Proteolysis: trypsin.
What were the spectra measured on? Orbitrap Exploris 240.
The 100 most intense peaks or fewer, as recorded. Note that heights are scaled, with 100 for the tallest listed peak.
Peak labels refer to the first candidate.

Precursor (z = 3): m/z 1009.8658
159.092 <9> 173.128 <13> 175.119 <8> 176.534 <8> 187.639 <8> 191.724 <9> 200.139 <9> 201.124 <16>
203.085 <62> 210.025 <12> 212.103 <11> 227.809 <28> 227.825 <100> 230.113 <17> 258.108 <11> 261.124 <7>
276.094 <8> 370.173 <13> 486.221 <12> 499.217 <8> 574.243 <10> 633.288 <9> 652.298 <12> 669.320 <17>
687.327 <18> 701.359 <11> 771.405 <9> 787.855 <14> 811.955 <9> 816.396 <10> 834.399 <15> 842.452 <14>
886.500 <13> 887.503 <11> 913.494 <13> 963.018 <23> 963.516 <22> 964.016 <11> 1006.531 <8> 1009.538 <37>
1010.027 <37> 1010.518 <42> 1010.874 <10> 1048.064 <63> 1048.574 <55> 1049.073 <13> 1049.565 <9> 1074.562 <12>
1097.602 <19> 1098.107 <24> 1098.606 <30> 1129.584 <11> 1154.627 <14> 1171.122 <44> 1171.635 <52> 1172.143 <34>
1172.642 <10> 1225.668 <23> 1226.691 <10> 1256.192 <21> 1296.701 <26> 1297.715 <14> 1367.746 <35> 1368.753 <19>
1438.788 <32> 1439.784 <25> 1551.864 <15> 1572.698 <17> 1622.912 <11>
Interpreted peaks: 771.405 y7; 842.452 y8; 913.494 y9; 1154.627 y11; 1225.668 y12; 1296.701 y13; 1367.746 y14; 1438.788 y15; 1551.864 y16; 1622.912 y17; 811.955 y17++; 963.018 y21++; 1048.064 y23++; 1097.602 y24++; 1171.122 y25++; 1256.192 y27++; 574.243 b6; 687.327 b7; 834.399 b8; 370.173 b4-H2O; 499.217 b5-H2O; 669.320 b7-H2O; 816.396 b8-H2O; 173.128 int. IS-CO; 201.124 int. IS; 212.103 int. TQ-H2O; 230.113 int. TQ; 258.108 int. QE; 963.516 y21++ isotope; 964.016 y21++ 2nd isotope; 1048.574 y23++ isotope; 1049.073 y23++ 2nd isotope; 1049.565 y23++ 3rd isotope; 1098.107 y24++ isotope; 1098.606 y24++ 2nd isotope; 1297.715 y13 isotope; 1368.753 y14 isotope; 1439.784 y15 isotope
Best match: SATQEGIFVGISSGAALAAAAQLAARPENAGK (almost certain)
Molecular formula: C130H215N39O44
Precursor error: -1.0 ppm
Cleavages seen: 16 of 31
Observed mass: 3026.576 Da
Peptide ends: one end was not made by the enzyme